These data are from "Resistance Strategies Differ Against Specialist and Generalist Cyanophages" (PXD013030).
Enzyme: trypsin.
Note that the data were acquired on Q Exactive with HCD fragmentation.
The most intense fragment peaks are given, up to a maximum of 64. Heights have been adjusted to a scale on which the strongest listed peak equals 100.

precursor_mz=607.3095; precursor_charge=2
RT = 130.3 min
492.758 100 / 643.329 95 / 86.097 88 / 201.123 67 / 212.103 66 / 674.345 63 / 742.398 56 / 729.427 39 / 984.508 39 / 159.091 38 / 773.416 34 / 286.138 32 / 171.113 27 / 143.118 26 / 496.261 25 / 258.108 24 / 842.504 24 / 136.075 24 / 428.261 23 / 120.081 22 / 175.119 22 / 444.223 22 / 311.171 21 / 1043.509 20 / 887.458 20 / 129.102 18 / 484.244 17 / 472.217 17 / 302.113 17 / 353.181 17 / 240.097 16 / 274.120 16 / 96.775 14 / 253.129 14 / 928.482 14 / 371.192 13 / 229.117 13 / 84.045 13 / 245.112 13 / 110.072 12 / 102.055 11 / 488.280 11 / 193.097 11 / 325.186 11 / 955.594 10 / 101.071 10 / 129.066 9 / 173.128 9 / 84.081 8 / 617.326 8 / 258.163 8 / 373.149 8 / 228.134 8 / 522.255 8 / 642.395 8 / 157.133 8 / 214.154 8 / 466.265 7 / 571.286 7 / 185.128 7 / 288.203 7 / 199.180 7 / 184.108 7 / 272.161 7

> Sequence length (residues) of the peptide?
Peptide length = 10 residues.

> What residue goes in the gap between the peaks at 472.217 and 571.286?
Difference 99.069, in line with valine (V) (residue mass 99.068).

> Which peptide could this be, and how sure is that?
  VADWVFSRPH (prob. 0.99)

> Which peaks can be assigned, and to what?
643.329: y5; 742.398: y6; 159.091: W immonium; 286.138: b3; 171.113: b2; 143.118: a2; 496.261: y4; 120.081: F immonium; 444.223: a4; 1043.509: y8; 472.217: b4; 253.129: y2; 928.482: y7; 110.072: H immonium; 373.149: internal ADW; 522.255: y8++; 571.286: b5

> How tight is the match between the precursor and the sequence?
Taking 607.3093 as the calculated m/z, the error equals +0.4 ppm.

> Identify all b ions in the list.
b2, b3, b4 and b5.

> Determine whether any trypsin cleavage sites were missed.
None present.